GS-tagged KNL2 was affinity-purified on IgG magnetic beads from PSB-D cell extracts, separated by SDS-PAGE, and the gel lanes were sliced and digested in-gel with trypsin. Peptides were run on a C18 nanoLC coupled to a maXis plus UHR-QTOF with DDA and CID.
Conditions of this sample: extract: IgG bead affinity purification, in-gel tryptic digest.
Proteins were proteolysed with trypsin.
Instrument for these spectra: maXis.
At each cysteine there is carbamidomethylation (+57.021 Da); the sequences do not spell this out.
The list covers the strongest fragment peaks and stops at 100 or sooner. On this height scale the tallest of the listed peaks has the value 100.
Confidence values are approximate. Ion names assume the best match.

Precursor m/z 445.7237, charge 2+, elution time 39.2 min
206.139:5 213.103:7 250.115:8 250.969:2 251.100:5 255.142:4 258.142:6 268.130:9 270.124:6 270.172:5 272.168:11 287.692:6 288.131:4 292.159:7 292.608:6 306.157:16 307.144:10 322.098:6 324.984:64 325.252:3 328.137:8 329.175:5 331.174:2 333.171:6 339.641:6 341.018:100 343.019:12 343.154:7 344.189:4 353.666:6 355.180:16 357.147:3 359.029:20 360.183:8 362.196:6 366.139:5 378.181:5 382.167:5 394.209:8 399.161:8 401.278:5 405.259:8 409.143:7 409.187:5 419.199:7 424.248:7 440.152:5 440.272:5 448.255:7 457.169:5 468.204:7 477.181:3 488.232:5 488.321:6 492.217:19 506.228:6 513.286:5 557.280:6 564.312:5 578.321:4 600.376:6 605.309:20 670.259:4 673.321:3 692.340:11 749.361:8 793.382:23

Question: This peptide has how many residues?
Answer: It contains 8 residues.

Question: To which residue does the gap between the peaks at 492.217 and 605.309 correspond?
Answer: Subtraction gives 113.092, which matches the residue mass of leucine or isoleucine (L/I) (113.084).

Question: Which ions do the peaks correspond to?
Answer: 306.157 y2, 492.217 y4, 605.309 y5, 692.340 y6, 793.382 y7, 268.130 b3-H2O, 258.142 a3

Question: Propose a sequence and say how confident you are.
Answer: PTSIGEMR
Probability correct: 0.99

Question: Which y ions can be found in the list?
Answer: y2, y4, y5, y6 and y7.

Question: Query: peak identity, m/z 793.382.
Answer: mz=793.382; ion=y7; description=the last 7 residues (TSIGEMR), charge 1+

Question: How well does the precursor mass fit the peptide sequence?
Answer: m/z (calc) = 445.7237; error = +0.1 ppm.

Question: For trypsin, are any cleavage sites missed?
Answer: No, none.